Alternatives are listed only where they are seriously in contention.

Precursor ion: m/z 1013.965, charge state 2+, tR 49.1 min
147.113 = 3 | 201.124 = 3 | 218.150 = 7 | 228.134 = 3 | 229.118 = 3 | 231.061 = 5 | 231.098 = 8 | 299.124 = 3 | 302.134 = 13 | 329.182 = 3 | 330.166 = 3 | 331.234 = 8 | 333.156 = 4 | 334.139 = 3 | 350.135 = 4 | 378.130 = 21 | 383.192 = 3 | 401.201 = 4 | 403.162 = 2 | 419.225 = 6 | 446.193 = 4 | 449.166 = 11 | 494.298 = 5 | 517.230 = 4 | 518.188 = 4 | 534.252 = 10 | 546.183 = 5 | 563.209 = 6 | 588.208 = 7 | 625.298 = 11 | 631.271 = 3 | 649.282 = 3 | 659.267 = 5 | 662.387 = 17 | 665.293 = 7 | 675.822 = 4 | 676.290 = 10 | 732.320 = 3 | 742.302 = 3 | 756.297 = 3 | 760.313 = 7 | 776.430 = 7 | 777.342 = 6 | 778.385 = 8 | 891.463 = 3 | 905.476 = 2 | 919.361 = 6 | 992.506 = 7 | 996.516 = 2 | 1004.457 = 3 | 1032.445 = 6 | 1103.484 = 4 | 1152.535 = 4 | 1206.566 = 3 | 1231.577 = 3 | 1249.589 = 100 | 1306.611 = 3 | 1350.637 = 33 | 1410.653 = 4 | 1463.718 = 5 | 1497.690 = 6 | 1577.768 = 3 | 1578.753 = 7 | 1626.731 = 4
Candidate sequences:
1) TEAVESGFDEAILMN(+0.98)SQGK - 0.98
Modified residues: deamidation on N15 | Elemental formula: C85H135N21O34S | Share of listed intensity explained: 17% | Bonds covered: 11 of 18 | Species: Synechocystis sp.
Interpreted peaks:
147.113: y1
231.098: b2
302.134: b3
383.192: b4-H2O
401.201: b4
419.225: y4
517.230: y5-NH3
534.252: y5
665.293: y6
891.463: y8
1206.566: y11
1410.653: y13
1497.690: y14
1626.731: y15

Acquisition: Sample organism: Synechocystis sp. PCC 6803 substr. GT-I. Sample details: strain: PCC 6803 substrain GT-I; material: cells; medium: BG-11; setting: turbidostat photobioreactor, artificial day-night light regime, 7% CO2. Enzyme: trypsin. Fragmentation was carried out by HCD, with Q Exactive HF as the instrument.